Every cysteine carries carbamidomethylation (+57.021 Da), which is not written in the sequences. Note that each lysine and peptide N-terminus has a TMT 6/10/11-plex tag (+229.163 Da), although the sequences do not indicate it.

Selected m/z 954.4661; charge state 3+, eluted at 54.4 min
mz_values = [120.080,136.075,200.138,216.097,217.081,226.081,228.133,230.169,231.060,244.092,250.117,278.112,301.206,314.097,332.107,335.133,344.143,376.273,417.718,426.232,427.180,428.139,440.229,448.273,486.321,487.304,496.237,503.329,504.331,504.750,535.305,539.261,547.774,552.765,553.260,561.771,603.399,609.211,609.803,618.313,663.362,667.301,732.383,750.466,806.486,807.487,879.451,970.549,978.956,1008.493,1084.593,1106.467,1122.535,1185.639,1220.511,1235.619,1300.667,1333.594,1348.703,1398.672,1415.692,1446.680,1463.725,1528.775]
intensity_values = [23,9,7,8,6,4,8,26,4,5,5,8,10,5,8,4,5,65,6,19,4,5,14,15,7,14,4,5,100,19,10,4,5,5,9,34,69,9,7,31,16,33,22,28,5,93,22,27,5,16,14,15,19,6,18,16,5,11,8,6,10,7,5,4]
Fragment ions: 376.273 y1 | 504.331 y2 | 603.399 y3 | 750.466 y4 | 807.487 y5 | 970.549 y6 | 1084.593 y7 | 1185.639 y8 | 1300.667 y9 | 1415.692 y10 | 1528.775 y11 | 301.206 b1 | 448.273 b2 | 535.305 b3 | 663.362 b4 | 1106.467 b7 | 1220.511 b8 | 1333.594 b9 | 1446.680 b10 | 486.321 y2-H2O | 487.304 y2-NH3 | 1398.672 y10-NH3 | 732.383 b5-H3PO4 | 879.451 b6-H3PO4 | 1008.493 b7-H3PO4 | 1122.535 b8-H3PO4 | 1235.619 b9-H3PO4 | 1348.703 b10-H3PO4 | 1463.725 b11-H3PO4 | 200.138 int. NL-CO | 216.097 int. SQ | 217.081 int. DT | 226.081 int. EN-H2O | 228.133 int. NL | 231.060 int. DD | 244.092 int. EN | 250.117 int. NY-CO | 278.112 int. NY | 314.097 int. DDT-H2O | 332.107 int. DDT | 335.133 int. NYG | 344.143 int. LDD | 120.080 immonium F | 136.075 immonium Y | 230.169 tag ion
Leading candidate: AFSQS[Phospho]FENLLDDTNYGFVQK
Confidence in the match: 99%
Close rivals: none
PTMs: phosphorylation on S5
Chemical formula: C121[13C]8H192N27[15N]2O42P
Share of listed intensity explained: 78%
Taxon: Danio rerio

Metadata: Sample species: Danio rerio. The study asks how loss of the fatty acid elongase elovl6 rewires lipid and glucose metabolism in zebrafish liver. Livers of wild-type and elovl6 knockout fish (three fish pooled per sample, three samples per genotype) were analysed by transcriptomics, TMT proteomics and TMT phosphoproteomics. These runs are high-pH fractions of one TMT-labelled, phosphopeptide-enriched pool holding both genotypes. The sample: material: liver; extract: IMAC phosphopeptide enrichment; tmt mix: wild type and elovl6 knockout livers. Digestion of the proteins employed trypsin. Acquisition details: instrument Q Exactive Plus, fragmentation HCD.